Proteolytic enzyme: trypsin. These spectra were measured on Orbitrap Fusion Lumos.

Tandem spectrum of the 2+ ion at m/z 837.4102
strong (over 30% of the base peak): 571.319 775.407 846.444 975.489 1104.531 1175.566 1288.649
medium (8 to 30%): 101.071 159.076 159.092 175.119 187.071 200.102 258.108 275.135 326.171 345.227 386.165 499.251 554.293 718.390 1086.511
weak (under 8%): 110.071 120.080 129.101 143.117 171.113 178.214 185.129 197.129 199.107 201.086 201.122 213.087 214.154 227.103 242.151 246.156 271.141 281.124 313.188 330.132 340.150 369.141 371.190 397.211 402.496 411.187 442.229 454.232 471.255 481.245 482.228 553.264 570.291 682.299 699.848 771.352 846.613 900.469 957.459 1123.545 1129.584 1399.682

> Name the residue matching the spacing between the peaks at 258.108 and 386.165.
Difference 128.057, in line with glutamine (Q) (residue mass 128.059).

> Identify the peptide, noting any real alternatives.
1. DAAQLAEEAGFPEVAR - very high, 99%

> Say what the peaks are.
y1 175.12, y2 246.16, y3 345.23, y5 571.32, y6 718.39, y7 775.41, y8 846.44, y9 975.49, y10 1104.53, y11 1175.57, y12 1288.65, b2 187.07, b3 258.11, b4 386.17, b5 499.25, b6 570.29, y5-NH3 554.29, y10-H2O 1086.51, y13-NH3 1399.68, y13-H2O^2 699.85, b4-NH3 369.14, b5-H2O 481.25, b5-NH3 482.23, b6-NH3 553.26, b7-NH3 682.30, a2 159.08, a5 471.26, internal VA-CO 143.12, internal VA 171.11, internal LA 185.13, internal PE-CO 199.11, internal AQ 200.10, internal AE 201.09, internal QL-CO 214.15, internal PE 227.10, internal QL 242.15, internal AAQ 271.14, internal AQL 313.19, internal PEV 326.17, internal AEE 330.13, internal QLAE 442.23, imm Q 101.07, imm F 120.08

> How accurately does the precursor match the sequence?
The expected m/z is 837.4101, making the error +0.1 ppm.

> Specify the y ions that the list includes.
y1, y2, y3, y5, y6, y7, y8, y9, y10, y11 and y12.

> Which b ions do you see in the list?
b2, b3, b4, b5 and b6.

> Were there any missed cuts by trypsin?
Missed sites: 0.